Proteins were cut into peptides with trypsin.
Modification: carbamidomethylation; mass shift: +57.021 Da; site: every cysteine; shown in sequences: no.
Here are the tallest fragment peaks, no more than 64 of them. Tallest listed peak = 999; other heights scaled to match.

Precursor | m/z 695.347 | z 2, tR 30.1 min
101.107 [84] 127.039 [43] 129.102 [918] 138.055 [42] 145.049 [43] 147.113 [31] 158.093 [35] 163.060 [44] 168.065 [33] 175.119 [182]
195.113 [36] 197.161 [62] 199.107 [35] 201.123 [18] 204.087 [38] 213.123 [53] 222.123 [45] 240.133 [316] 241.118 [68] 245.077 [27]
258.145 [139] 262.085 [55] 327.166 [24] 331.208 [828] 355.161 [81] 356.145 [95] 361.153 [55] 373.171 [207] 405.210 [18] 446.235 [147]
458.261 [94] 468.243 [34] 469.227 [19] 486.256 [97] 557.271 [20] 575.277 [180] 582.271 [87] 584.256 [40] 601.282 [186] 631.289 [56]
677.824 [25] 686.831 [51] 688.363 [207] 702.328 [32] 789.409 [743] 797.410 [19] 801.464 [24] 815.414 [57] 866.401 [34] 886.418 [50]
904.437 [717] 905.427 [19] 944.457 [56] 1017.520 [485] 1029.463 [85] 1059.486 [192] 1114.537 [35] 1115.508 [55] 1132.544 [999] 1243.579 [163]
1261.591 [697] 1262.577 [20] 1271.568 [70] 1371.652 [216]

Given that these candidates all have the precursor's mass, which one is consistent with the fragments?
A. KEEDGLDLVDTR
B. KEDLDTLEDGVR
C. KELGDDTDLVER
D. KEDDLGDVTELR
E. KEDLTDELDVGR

The peptide is KEDLDTLEDGVR (B). Looking at matched b and y ions, we get 6 for A, 18 for B, 5 for C, 9 for D and 15 for E.

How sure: 0.99
Marked peaks:
101.11 a1
158.09 y1-NH3
175.12 y1
240.13 b2-H2O
241.12 b2-NH3
245.08 internal-ED
258.15 b2
331.21 y3
355.16 b3-H2O
356.15 b3-NH3
373.17 b3
446.24 y4
458.26 a4
468.24 b4-H2O
469.23 b4-NH3
486.26 b4
557.27 y5-H2O
575.28 y5
584.26 b5-NH3
601.28 b5
686.83 prec-NH3^2
688.36 y6
702.33 b6
789.41 y7
797.41 b7-H2O
815.41 b7
886.42 y8-H2O
904.44 y8
944.46 b8
1017.52 y9
1059.49 b9
1114.54 y10-H2O
1132.54 y10
1243.58 y11-H2O
1261.59 y11
Likely co-fragmented peptide: M(+15.99)NVYFNEASGNK, charge 2, m/z 695.31; its peaks: y1 147.11, b2 262.09, b3 361.15, y4 405.21, y8 866.40, y9 1029.46